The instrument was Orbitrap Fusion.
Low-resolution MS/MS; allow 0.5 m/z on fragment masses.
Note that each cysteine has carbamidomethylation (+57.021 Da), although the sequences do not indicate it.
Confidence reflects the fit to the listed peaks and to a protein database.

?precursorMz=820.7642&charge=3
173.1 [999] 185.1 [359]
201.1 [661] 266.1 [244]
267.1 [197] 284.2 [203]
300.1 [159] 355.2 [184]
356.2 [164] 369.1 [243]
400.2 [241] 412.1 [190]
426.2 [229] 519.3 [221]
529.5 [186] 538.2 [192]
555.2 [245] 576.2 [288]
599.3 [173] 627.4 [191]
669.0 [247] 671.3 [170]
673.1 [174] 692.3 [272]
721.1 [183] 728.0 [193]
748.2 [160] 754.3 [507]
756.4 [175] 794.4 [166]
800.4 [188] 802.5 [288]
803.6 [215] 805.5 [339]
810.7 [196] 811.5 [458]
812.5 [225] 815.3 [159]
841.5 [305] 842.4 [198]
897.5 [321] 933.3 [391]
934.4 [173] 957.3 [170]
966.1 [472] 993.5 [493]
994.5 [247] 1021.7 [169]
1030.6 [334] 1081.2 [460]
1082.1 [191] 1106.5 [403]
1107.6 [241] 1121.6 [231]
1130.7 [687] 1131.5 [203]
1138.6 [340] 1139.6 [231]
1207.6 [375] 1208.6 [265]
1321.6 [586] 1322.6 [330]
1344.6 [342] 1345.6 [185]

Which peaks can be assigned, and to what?
y1 (185.1), y3 (369.1), y4 (555.2), y5 (692.3), y8 (993.5), y9 (1106.5), y10 (1207.6), y11 (1344.6), y11++ (673.1), y15++ (897.5), y16++ (966.1), y17++ (1030.6), y18++ (1081.2), y19++ (1130.7), y19+++ (754.3), b2 (201.1), b3 (300.1), b8++ (426.2), b11++ (627.4), b20++ (1138.6), y4-NH3 (538.2), y12-H2O++ (728.0), y17-H2O++ (1021.7), y19-H2O++ (1121.6), b12-H2O++ (669.0), a2 (173.1), y18+++ or b19-H2O+++ (721.1), y13++ or y6 (805.5), y8 isotope (994.5), y9 isotope (1107.6), y10 isotope (1208.6), y11 isotope (1345.6)

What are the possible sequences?
- TVVTEHALHQHTISTLHWSPR(+10.01) - confident, 99%

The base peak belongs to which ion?
m/z 173.1, ion a2, the first 2 residues (TV), charge 1+, minus CO.

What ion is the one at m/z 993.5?
Ion y8 is the peak at m/z 993.5: the last 8 residues (STLHWSPR), charge 1+.